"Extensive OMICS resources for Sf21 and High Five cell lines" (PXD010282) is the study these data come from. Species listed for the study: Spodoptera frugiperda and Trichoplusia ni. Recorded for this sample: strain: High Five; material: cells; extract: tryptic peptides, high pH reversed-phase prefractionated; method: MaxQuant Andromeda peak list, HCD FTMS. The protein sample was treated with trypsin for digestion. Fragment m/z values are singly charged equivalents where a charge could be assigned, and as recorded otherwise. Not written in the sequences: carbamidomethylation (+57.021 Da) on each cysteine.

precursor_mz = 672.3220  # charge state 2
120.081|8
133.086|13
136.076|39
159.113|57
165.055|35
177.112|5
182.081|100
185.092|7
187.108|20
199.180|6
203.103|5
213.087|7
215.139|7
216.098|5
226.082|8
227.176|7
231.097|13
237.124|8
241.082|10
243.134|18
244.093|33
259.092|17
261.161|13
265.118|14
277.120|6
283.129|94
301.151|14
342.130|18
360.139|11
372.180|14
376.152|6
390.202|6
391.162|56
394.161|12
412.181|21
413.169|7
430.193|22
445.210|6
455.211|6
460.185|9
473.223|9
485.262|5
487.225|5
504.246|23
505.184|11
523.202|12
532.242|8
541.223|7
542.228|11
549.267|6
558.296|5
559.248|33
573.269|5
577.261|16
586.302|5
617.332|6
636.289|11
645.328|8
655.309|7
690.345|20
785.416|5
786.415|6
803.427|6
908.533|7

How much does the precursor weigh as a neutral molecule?
That works out to 1342.629 Da: (m/z − 1.00728) × 2.

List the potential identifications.
SVNEFLIEETY (almost certain, 99%)

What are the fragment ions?
182.08 = y1, 283.13 = y2, 187.11 = b2, 301.15 = b3, 430.19 = b4, 577.26 = b5, 690.35 = b6, 803.43 = b7, 265.12 = y2-H2O, 394.16 = y3-H2O, 523.20 = y4-H2O, 636.29 = y5-H2O, 412.18 = b4-H2O, 413.17 = b4-NH3, 559.25 = b5-H2O, 785.42 = b7-H2O, 159.11 = a2, 549.27 = a5, 199.18 = internal LI-CO, 203.10 = internal ET-CO, 213.09 = internal ET-H2O, 215.14 = internal IE-CO, 216.10 = internal NE-CO, 226.08 = internal NE-H2O, 227.18 = internal LI, 231.10 = internal ET, 241.08 = internal EE-H2O, 243.13 = internal IE, 244.09 = internal NE, 259.09 = internal EE, 261.16 = internal FL, 277.12 = internal EF, 342.13 = internal EET-H2O, 360.14 = internal EET, 390.20 = internal EFL, 391.16 = internal NEF, 473.22 = internal IEET, 485.26 = internal LIEE, 504.25 = internal NEFL, 120.08 = immonium F, 136.08 = immonium Y

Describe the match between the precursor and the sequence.
Theoretical m/z 672.3219; mass error +0.1 ppm.